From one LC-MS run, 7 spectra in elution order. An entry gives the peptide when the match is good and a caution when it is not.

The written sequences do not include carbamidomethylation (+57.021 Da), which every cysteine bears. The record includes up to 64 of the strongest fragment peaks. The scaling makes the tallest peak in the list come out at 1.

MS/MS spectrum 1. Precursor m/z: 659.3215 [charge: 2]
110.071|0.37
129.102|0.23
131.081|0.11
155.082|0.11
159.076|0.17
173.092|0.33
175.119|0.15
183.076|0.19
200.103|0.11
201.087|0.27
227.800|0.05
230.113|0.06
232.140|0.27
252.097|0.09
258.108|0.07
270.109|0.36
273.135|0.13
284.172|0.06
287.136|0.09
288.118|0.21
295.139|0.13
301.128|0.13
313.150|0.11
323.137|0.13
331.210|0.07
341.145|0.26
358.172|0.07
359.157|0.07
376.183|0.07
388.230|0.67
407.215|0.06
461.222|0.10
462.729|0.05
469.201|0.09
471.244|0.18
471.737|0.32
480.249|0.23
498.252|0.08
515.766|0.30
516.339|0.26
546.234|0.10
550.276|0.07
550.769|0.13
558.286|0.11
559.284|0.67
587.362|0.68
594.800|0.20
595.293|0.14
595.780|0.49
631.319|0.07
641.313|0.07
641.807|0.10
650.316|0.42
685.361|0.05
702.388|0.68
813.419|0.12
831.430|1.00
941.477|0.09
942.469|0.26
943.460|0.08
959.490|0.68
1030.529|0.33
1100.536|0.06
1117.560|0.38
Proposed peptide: EASAQEDAKGVGR
Chance of being right: 99%
Modifications: none | Theoretical neutral mass: 1316.6321 Da | Share of listed intensity explained: 76% | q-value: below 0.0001 | Species: Mus musculus | Stretches of unproven order: A8-K9
Ions assigned: 831.430 [y8]; 702.388 [y7]; 587.362 [y6]; 959.490 [y9]; 388.230 [y4]; 559.284 [y11²⁺]; 650.316 [precursor-H2O²⁺]; 1117.560 [y11]; 270.109 [b3-H2O]; 1030.529 [y10]; 173.092 [a2]; 471.737 [y9-NH3²⁺]; 515.766 [y10²⁺]; 232.140 [y2]; 201.087 [b2]; 341.145 [b4-H2O]; 942.469 [y9-NH3]; 480.249 [y9²⁺]; 288.118 [b3]; 594.800 [y12²⁺]; 183.076 [b2-H2O]; 471.244 [y9-H2O²⁺]; 159.076 [internal AS]; 175.119 [y1]; 550.769 [y11-NH3²⁺]; 813.419 [y8-H2O]; 131.081 [internal AS-CO]; 200.103 [internal AQ]; 941.477 [y9-H2O]; 469.201 [b5-H2O]; 287.136 [internal SAQ]; 359.157 [b4]; 550.276 [y11-H2O²⁺]; 331.210 [y3]; 258.108 [internal QE]; 358.172 [internal ASAQ]; 230.113 [internal ASA]; 1100.536 [y11-NH3]; 407.215 [y8-H2O²⁺]; 685.361 [y7-NH3]

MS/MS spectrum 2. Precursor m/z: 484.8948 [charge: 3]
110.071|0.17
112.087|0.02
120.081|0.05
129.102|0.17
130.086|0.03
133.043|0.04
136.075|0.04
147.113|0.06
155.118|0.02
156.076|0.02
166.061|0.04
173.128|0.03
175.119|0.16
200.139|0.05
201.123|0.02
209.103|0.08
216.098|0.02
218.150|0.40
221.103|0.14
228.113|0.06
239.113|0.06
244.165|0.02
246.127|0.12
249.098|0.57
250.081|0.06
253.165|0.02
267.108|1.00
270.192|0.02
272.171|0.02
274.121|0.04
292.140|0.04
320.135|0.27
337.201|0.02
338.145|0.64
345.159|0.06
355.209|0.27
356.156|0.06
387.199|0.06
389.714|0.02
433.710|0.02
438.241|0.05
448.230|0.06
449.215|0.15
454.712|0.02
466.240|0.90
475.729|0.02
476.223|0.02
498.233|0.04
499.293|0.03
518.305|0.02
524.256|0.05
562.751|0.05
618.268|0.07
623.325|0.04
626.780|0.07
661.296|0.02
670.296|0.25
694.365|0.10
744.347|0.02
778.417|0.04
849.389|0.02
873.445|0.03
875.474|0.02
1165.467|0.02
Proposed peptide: LSQEEYERQDR
Chance of being right: 90%
Modifications: none | Theoretical neutral mass: 1451.6641 Da | Share of listed intensity explained: 12% | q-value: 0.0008 | Species: Mus musculus | Stretches of unproven order: Y6-D10
Ions assigned: 670.296 [y10²⁺]; 175.119 [y1]; 626.780 [y9²⁺]; 618.268 [y9-NH3²⁺]; 562.751 [y8²⁺]; 136.075 [immonium Y]; 498.233 [y7²⁺]; 173.128 [a2]; 433.710 [y6²⁺]; 201.123 [b2]; 661.296 [y10-H2O²⁺]; 112.087 [immonium R-NH3]; 849.389 [y6-NH3]
Probably mixed in: CLAVHPDR [z=2] - 274.121 [b2]; 345.159 [b3]; 387.199 [y3]; 524.256 [y4]; 623.325 [y5]; 694.365 [y6]

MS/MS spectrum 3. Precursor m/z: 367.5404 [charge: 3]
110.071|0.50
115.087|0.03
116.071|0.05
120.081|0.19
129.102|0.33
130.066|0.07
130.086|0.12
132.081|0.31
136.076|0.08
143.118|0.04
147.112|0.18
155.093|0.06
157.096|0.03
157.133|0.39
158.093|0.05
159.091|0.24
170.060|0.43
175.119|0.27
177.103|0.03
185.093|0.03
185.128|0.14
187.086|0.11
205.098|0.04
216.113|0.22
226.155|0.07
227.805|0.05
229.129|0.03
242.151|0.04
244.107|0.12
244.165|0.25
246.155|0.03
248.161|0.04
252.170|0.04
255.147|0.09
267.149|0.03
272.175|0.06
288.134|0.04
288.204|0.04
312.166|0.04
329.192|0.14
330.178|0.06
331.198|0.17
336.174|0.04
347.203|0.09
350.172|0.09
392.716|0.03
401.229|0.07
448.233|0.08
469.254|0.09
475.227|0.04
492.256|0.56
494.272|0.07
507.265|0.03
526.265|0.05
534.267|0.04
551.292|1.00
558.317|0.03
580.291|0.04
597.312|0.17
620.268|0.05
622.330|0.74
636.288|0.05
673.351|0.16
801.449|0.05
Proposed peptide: WIKDNISPK
Chance of being right: 99%
Modifications: none | Theoretical neutral mass: 1099.6026 Da | Share of listed intensity explained: 20% | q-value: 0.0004 | Species: Mus musculus | Stretches of unproven order: W1-I2, D4-I6
Ions assigned: 129.102 [y1-H2O]; 244.165 [y2]; 159.091 [immonium W]; 147.112 [y1]; 331.198 [y3]; 673.351 [y6]; 130.086 [y1-NH3]; 401.229 [y7²⁺]; 226.155 [y2-H2O]; 272.175 [a2]; 526.265 [b4-NH3]; 801.449 [y7]; 157.096 [y3-H2O²⁺]; 392.716 [y7-NH3²⁺]

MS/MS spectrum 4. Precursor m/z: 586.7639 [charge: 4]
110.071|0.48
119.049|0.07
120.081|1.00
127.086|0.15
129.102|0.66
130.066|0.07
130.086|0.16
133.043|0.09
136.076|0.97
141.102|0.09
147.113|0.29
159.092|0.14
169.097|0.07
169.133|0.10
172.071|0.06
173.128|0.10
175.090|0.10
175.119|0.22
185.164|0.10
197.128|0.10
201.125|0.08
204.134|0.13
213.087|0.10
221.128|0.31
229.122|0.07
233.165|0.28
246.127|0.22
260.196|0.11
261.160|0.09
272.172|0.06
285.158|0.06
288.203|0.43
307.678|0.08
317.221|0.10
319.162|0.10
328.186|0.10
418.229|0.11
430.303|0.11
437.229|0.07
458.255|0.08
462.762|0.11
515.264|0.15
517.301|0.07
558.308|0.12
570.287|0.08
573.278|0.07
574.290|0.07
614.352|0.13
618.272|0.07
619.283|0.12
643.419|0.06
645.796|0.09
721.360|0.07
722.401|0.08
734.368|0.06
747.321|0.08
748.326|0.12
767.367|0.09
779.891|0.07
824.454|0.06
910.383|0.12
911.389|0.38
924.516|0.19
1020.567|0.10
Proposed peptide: LWHHFPMTFGDECLHMSAK
Chance of being right: 90%
Modifications: only the fixed ones | Theoretical neutral mass: 2343.0387 Da | Share of listed intensity explained: 31% | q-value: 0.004 | Species: Mus musculus | Stretches of unproven order: L1-H3, P6-L14, H15-A18
Ions assigned: 120.081 [immonium F]; 129.102 [y1-H2O]; 110.071 [immonium H]; 147.113 [y1]; 130.086 [y1-NH3]; 159.092 [immonium W]; 133.043 [immonium C(cam)]; 201.125 [y2-NH3]; 574.290 [b4]; 573.278 [y5]; 721.360 [b5]; 437.229 [b3]; 272.172 [a2]

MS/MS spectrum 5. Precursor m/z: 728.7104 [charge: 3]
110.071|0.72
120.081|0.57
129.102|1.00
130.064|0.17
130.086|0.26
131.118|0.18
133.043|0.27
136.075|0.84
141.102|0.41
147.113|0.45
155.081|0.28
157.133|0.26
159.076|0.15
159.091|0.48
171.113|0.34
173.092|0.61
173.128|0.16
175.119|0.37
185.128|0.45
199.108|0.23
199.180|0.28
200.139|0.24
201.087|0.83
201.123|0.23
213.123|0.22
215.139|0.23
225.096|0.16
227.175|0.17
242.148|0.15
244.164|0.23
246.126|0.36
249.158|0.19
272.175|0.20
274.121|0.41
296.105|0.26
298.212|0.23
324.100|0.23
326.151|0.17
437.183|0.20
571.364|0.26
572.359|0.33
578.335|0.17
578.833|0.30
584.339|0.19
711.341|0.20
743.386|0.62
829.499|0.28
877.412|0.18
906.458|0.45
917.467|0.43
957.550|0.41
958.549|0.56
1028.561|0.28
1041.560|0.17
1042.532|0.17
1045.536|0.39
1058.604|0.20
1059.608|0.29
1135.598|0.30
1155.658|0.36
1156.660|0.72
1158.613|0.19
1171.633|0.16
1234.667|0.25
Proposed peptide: AELCYLTVVTKYPEEQLK
Chance of being right: 90%
Modifications: only the fixed ones | Theoretical neutral mass: 2183.1184 Da | Share of listed intensity explained: 29% | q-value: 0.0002 | Species: Mus musculus | Stretches of unproven order: A1-E2, L3-V8, T10-K11, P13-L17
Ions assigned: 129.102 [y1-H2O]; 136.075 [immonium Y]; 201.087 [b2]; 743.386 [y6]; 173.092 [a2]; 906.458 [y7]; 147.113 [y1]; 1135.598 [y9]; 133.043 [immonium C(cam)]; 130.086 [y1-NH3]; 1234.667 [y10]; 437.183 [internal LCY]

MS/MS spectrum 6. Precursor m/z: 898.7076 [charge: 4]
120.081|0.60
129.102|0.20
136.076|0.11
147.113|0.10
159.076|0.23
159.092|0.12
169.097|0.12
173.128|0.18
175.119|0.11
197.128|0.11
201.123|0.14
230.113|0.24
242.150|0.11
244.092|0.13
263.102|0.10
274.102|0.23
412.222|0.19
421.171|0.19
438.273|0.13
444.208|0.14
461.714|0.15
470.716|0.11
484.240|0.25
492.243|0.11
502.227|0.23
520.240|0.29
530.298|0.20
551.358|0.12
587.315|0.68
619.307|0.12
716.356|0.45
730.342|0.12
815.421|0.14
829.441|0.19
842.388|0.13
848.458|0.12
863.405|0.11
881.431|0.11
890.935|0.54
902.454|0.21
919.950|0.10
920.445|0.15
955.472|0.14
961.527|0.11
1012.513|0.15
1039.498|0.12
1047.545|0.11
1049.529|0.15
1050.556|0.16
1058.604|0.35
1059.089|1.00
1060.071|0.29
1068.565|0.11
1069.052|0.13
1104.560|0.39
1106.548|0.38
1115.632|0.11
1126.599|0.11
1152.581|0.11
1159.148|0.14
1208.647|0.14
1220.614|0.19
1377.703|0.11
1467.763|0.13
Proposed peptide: IHCSVQNTVIPEDFSIADKIQQILTSTGFSDK
Chance of being right: 60%
Competing matches: something unlisted (confidence 40%)
Ions assigned: 120.081 [immonium F]; 129.102 [y1-H2O]; 1220.614 [y22²⁺]; 461.714 [b8-H2O²⁺]; 955.472 [y9]; 842.388 [y8]; 1039.498 [b9]; 470.716 [b8²⁺]; 1068.565 [y10]; 1152.581 [b10]; 147.113 [y1]
Probably mixed in: SADFVVEAIGDDVGTLGFSVEGPSQAK [z=3] - 159.076 [b2]; 274.102 [b3]; 421.171 [b4]; 520.240 [b5]; 587.315 [y6]; 619.307 [b6]; 716.356 [y7]; 815.421 [y8]; 902.454 [y9]; 1049.529 [y10]; 1106.548 [y11]; 1377.703 [y14]

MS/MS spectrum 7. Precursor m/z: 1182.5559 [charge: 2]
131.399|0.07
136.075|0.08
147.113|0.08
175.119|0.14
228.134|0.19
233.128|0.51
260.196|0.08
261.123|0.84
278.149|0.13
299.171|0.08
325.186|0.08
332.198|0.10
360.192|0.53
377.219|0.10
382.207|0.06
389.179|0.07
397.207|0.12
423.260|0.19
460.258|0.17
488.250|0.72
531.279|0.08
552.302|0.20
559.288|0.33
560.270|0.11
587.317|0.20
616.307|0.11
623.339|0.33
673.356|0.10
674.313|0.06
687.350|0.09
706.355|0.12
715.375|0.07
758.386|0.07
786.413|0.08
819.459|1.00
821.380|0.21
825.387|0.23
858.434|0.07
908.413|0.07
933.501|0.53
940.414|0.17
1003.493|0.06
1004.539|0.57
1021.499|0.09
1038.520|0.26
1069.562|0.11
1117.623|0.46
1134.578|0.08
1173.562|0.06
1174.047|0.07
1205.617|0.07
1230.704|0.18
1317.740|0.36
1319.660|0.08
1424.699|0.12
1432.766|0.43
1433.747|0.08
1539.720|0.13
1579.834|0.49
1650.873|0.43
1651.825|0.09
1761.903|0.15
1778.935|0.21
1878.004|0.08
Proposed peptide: [Acetyl]-MDVNLAPLRAWDDFFPGSDR
Chance of being right: 60%
Competing matches: something unlisted (confidence 40%)
Ions assigned: 1038.520 [y18²⁺]; 825.387 [y7]; 940.414 [y8]; 175.119 [y1]; 1539.720 [b13]; 1424.699 [b12]; 1174.047 [precursor-NH3²⁺]
Probably mixed in: GAVPYVQAFDSLLANPVAEYLK [z=2] - 147.113 [y1]; 228.134 [b3]; 260.196 [y2]; 325.186 [b4]; 423.260 [y3]; 488.250 [b5]; 552.302 [y4]; 587.317 [b6]; 623.339 [y5]; 715.375 [b7]; 786.413 [b8]; 819.459 [y7]; 933.501 [y8]; 1004.539 [y9]; 1117.623 [y10]; 1230.704 [y11]; 1317.740 [y12]; 1432.766 [y13]; 1579.834 [y14]; 1650.873 [y15]; 1778.935 [y16]; 1878.004 [y17]

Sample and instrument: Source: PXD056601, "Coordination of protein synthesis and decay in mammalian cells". Taxonomy: Mus musculus. The protease here was trypsin. MS instrument: Orbitrap Exploris 480 | fragmentation: HCD.